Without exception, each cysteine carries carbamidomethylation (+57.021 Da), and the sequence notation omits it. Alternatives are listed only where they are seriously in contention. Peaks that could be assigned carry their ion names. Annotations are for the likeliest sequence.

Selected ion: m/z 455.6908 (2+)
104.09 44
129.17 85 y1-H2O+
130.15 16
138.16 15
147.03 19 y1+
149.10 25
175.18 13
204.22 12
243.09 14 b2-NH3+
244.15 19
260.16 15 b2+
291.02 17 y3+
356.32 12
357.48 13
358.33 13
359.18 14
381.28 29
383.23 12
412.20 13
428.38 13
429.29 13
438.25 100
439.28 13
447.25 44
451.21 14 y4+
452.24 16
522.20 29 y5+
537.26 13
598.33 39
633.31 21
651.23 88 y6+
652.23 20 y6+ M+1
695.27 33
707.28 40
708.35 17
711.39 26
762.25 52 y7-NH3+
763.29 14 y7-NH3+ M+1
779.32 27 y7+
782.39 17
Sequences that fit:
* MQEACGSK (near certain, 99%)
Mods: only the fixed ones
Elemental formula: C34H59N11O14S2
Calculated monoisotopic mass: 909.3684 Da
Backbone bonds with an ion: 6 of 7
Species: Mus musculus
Neutral mass: 909.367 Da

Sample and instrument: Origin (species): Mus musculus. Sample conditions: material: foetal testis; time: embryonic day 16.5; genotype: wild type; treatment: benzonase; extract: anti-HA immunoprecipitation. Enzymatic digestion was performed using trypsin. Instrument = Orbitrap Fusion Lumos; fragmentation = HCD. Fragments were measured at unit resolution, so match them within 0.5 m/z.